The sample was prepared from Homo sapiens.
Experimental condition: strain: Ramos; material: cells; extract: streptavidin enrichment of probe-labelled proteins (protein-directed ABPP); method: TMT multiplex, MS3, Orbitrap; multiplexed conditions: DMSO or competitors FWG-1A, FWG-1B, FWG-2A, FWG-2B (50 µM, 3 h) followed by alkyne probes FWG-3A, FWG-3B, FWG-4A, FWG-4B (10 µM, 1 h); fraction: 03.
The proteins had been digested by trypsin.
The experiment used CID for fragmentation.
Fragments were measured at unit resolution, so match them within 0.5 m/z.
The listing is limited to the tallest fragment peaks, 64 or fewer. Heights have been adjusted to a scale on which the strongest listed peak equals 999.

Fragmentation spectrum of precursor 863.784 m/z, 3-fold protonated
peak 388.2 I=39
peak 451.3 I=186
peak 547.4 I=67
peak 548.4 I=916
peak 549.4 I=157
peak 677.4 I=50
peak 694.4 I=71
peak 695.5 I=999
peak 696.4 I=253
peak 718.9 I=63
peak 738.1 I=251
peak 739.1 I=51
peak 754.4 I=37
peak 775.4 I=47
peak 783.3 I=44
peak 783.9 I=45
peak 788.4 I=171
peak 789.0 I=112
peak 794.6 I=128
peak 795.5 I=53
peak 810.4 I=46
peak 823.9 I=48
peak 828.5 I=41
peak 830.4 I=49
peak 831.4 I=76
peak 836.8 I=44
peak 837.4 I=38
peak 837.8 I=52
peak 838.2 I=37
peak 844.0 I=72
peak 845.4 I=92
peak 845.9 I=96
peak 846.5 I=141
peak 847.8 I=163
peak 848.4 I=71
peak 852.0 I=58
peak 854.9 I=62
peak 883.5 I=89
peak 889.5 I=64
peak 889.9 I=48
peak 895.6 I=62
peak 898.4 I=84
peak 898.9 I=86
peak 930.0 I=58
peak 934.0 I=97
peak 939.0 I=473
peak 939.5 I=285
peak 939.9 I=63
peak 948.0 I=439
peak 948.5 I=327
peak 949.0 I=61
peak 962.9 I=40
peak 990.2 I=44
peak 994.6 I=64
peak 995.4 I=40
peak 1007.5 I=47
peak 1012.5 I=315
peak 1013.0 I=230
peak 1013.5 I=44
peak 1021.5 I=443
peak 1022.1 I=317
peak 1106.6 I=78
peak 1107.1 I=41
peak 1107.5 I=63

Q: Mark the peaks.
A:
451.3,y1
548.4,y2
695.5,y3
794.6,y4
895.6,y5
994.6,b6
718.9,b10²⁺
847.8,b12²⁺
898.9,b13²⁺
948.0,b14²⁺
1021.5,b15²⁺
677.4,y3-H2O
939.0,b14-H2O²⁺
1012.5,b15-H2O²⁺
549.4,y2+i
696.4,y3+i
795.5,y4+i
995.4,b6+i

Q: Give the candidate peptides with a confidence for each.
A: SDK(tmtpro)TEEIAEEEETVFPK(tmtpro)
Confidence: very high, 99%
Runners-up: n/a

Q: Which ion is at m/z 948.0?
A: It is b14²⁺ at m/z 948.0: the first 14 residues (SDKTEEIAEEEETV), charge 2+.